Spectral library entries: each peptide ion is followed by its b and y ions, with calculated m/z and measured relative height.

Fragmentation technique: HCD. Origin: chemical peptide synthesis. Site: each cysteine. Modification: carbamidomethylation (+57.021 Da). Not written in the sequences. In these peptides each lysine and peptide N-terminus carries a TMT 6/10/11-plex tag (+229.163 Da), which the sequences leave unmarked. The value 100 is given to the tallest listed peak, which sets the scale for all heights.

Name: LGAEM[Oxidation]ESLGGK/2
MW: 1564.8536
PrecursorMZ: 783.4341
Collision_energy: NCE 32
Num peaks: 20
343.254 98 b1
376.276 33 y1
400.276 43 b2
433.297 36 y2
471.313 55 b3
490.319 100 y3
600.355 81 b4
603.403 40 y4
690.435 82 y5
747.391 10 b5
819.477 41 y6
876.433 17 b6
963.465 13 b7
966.513 15 y7
1076.550 13 b8
1095.555 6 y8
1133.571 9 b9
1166.592 5 y9
1190.592 7 b10
1223.614 28 y10

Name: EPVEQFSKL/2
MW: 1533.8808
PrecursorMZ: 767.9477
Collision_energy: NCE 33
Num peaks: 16
359.213 100 b1
456.266 3 b2
489.360 6 y2
555.334 7 b3
576.392 11 y3
588.845 16 y8 2+
684.377 12 b4
702.400 22 b8 2+
723.460 12 y4
812.435 7 b5
851.519 11 y5
959.504 3 b6
980.561 8 y6
1046.536 2 b7
1079.630 2 y7
1176.683 46 y8

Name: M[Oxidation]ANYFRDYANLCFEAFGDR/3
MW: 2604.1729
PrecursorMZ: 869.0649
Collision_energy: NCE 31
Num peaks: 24
175.119 100 y1
347.167 9 y3
377.206 8 b1
494.236 9 y4
514.763 6 b6 2+
565.273 40 y5
572.276 22 b7 2+
694.315 10 y6
725.349 13 b4
746.348 9 b10 2+
802.890 12 b11 2+
841.384 18 y7
882.905 9 b12 2+
956.440 7 b13 2+
1001.415 29 y8
1020.961 18 b14 2+
1056.479 14 b15 2+
1079.476 15 y17 2+
1114.499 34 y9
1114.995 43 y18 2+
1216.038 25 b18 2+
1228.542 19 y10
1299.579 11 y11
1462.642 19 y12

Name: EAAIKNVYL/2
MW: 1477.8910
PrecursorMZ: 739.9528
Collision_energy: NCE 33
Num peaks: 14
295.165 4 y2
359.213 19 b1
430.250 11 b2
486.318 17 b5 2+
501.287 14 b3
543.340 43 b6 2+
592.874 100 b7 2+
614.371 12 b4
674.405 74 b8 2+
865.534 9 y5
971.629 1 b5
978.619 5 y6
1049.656 7 y7
1120.693 9 y8

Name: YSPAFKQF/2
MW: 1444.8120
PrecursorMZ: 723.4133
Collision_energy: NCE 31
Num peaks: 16
166.086 1 y1
294.145 2 y2
393.234 90 b1
480.266 100 b2
483.784 5 y6 2+
527.300 5 y7 2+
576.845 61 b6 2+
640.874 76 b7 2+
648.355 21 b4
651.403 35 y3
795.424 21 b5
798.471 23 y4
869.508 11 y5
966.561 99 y6
1053.593 71 y7
1152.682 2 b6

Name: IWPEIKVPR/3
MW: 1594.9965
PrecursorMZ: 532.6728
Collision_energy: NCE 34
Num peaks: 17
175.119 21 y1
272.172 21 y2
343.254 49 b1
364.753 5 y4 2+
371.240 5 y3
421.295 100 y5 2+
485.816 2 y6 2+
529.334 28 b2
534.342 55 y7 2+
613.389 51 b6 2+
627.382 63 y8 2+
662.923 46 b7 2+
711.450 8 b8 2+
728.498 2 y4
755.429 25 b4
841.582 1 y5
1067.677 8 y7

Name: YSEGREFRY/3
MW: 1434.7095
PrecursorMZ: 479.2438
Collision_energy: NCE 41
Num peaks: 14
182.081 13 y1
338.182 11 y2
393.234 94 b1
411.719 30 b5 2+
414.212 27 y6 2+
476.240 20 b6 2+
480.266 100 b2
485.251 55 y3
522.249 32 y8 2+
549.775 26 b7 2+
609.308 59 b3
614.293 44 y4
666.330 26 b4
956.458 4 y7

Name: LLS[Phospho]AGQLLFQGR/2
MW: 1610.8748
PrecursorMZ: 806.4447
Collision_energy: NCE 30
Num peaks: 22
175.119 20 y1
232.140 21 y2
343.254 100 b1
360.199 22 y3
456.338 69 b2
507.267 32 y4
620.352 28 y5
623.337 4 b3
694.374 5 b4
733.436 23 y6
751.395 10 b5
861.494 11 y7
879.454 16 b6
918.516 36 y8
989.553 74 y9
992.538 15 b7
1105.622 16 b8
1156.551 12 y10
1252.690 9 b9
1269.635 7 y11
1380.749 6 b10
1437.770 5 b11

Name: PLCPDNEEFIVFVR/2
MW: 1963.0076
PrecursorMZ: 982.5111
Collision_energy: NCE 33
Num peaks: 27
175.119 60 y1
274.187 10 y2
327.223 6 b1
421.256 16 y3
440.307 79 b2
520.324 12 y4
600.338 100 b3
633.408 4 y5
697.390 1 b4
762.861 1 y12 2+
780.477 19 y6
812.417 48 b5
909.519 14 y7
926.460 9 b6
1038.562 5 y8
1055.503 12 b7
1152.605 44 y9
1184.546 21 b8
1267.632 3 y10
1331.614 14 b9
1364.684 48 y11
1444.698 9 b10
1524.715 15 y12
1543.766 6 b11
1637.799 5 y13
1690.835 2 b12
1789.903 2 b13

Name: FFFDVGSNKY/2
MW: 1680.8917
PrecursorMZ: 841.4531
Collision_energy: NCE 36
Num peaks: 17
377.239 53 b1
524.307 33 b2
539.339 16 y2
653.382 13 y3
671.375 15 b3
740.414 13 y4
750.916 5 b9 2+
786.402 100 b4
797.435 44 y5
885.471 16 b5
896.504 46 y6
942.492 10 b6
1011.531 19 y7
1029.524 6 b7
1143.567 8 b8
1158.599 15 y8
1305.668 16 y9

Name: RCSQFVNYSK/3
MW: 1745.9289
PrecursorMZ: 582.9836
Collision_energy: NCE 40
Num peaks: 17
193.639 3 b1 2+
317.171 7 b3 2+
376.276 100 y1
381.200 43 b4 2+
386.271 10 b1
454.734 28 b5 2+
463.308 61 y2
504.268 17 b6 2+
561.290 28 b7 2+
626.371 34 y3
633.334 11 b3
740.414 42 y4
761.393 19 b4
839.482 7 y5
908.461 11 b5
1007.529 7 b6
1121.572 8 b7